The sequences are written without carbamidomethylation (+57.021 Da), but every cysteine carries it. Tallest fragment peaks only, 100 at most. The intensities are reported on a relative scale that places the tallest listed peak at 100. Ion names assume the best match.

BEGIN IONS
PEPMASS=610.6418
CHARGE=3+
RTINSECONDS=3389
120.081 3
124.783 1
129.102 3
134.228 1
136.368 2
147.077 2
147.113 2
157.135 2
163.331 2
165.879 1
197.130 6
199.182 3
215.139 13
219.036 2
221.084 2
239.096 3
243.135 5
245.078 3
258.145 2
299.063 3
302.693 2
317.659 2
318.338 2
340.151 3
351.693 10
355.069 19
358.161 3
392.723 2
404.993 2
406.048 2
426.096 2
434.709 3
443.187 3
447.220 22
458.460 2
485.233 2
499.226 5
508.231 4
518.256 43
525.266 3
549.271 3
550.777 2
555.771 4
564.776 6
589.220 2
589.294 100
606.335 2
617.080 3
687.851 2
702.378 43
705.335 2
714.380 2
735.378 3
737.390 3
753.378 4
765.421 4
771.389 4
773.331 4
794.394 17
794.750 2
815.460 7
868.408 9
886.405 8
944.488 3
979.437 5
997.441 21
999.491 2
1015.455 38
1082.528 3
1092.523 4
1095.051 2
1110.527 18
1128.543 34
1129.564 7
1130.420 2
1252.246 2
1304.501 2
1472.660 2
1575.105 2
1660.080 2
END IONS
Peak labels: y1 +K 147.113, y4 +GNE 447.220, y5 +A 518.256, y6 +A 589.294, y7 +I 702.378, y7++ 351.693, y8 +L 815.460, y15++ 794.394, b2 +EL 243.135, b3 +D 358.161, b7 771.389, b8 +D 886.405, b9 +E 1015.455, b9++ 508.231, b10 +L 1128.543, b10++ 564.776, y1-H2O 129.102, y2-H2O 258.145, b3-H2O 340.151, b5-H2O 525.266, b7-H2O 753.378, b8-H2O 868.408, b8-H2O++ 434.709, b9-H2O 997.441, b9-H2O++ 499.226, b10-H2O 1110.527, b10-H2O++ 555.771, a2 215.139, internal DE 245.078
Sequence: ELDGKDIDELIAAGNEK
Match confidence: very high
Modifications: none
Precursor error: -1.0 ppm
Intensity explained: 75%
Bonds covered: 10 of 16
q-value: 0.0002
Protein: Large ribosomal subunit protein P2C (rpp203, O14317)
Measured neutral mass: 1828.904 Da

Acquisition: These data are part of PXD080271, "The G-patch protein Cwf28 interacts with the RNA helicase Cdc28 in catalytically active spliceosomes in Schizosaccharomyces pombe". Source species: Schizosaccharomyces pombe. The study asks which proteins associate with the essential fission yeast G-patch protein Cwf28, to place it within the spliceosome. Native Cwf28-containing complexes were isolated by tandem affinity purification from a TAP-tagged strain and identified by LC-MS/MS. Two biological replicates were each measured in technical duplicate, with no control pulldown. The sample: strain: h- cwf28-TAP::KanMX4; genotype: Cwf28 C-terminally TAP-tagged; material: tandem affinity purification eluate from cells; treatment: bait: Cwf28-TAP; medium: YE + 5S, 32 °C; extract: tandem affinity purification, tryptic digest. The digesting enzyme was trypsin. Peptides were fragmented with HCD and the spectra were recorded on LTQ Orbitrap Elite.